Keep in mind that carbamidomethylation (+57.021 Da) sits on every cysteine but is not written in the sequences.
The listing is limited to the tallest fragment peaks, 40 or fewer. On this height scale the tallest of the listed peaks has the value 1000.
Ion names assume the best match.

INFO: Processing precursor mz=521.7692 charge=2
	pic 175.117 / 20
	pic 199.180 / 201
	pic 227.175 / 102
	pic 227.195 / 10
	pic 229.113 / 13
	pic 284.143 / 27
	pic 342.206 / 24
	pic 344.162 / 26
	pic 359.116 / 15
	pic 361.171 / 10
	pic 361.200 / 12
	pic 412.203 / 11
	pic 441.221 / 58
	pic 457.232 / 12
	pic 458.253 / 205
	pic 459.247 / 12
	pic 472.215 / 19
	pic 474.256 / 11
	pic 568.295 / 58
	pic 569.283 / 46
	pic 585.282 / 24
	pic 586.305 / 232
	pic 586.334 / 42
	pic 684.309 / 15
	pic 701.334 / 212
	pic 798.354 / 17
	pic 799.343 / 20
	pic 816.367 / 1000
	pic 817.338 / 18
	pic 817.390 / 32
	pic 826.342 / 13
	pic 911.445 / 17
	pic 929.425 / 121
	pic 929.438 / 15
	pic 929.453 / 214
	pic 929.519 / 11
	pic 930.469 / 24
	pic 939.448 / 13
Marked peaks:
175.117: y(1)
361.200: y(2)
458.253: y(3)
586.305: y(4)
701.334: y(5)
816.367: y(6)
929.453: y(7)
227.175: b(2)
342.206: b(3)
457.232: b(4)
585.282: b(5)
441.221: y(3)-17
569.283: y(4)-17
684.309: y(5)-17
798.354: y(6)-18
799.343: y(6)-17
911.445: y(7)-18
199.180: a(2)
284.143: internal PW
Rank 1: LIDDQPWR
Match probability: 0.50
Alternative assignments: LLDDQPWR [0.50]
Observed mass: 1041.524 Da

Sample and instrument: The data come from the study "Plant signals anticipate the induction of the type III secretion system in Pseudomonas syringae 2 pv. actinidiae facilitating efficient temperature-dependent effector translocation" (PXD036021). Species of origin: Pseudomonas syringae. Experimental condition: material: culture supernatant (secretome); medium: hrp-inducing minimal medium (HIM). Digestion protease: trypsin. Instrument for these spectra: TripleTOF 5600.